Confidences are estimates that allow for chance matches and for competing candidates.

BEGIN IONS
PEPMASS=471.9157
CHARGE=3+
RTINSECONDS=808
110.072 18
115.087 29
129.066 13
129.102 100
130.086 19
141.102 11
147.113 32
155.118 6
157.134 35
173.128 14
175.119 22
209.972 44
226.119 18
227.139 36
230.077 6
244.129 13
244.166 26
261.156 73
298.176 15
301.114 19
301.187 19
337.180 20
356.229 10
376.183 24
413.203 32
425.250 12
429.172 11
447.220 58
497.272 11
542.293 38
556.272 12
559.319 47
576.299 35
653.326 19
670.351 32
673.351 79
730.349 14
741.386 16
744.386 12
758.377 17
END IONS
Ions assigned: none
Peptide call: none found

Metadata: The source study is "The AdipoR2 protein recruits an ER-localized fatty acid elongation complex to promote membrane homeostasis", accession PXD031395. The study covers Caenorhabditis elegans and Homo sapiens. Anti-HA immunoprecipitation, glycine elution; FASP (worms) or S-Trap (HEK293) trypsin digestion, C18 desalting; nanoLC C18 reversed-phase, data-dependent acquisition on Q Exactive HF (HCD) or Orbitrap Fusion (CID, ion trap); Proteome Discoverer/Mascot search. Conditions of this sample: strain: HEK293; material: cells; extract: anti-HA immunoprecipitate; method: Q Exactive HF, HCD. Digestion enzyme: trypsin. Peptides were fragmented with HCD.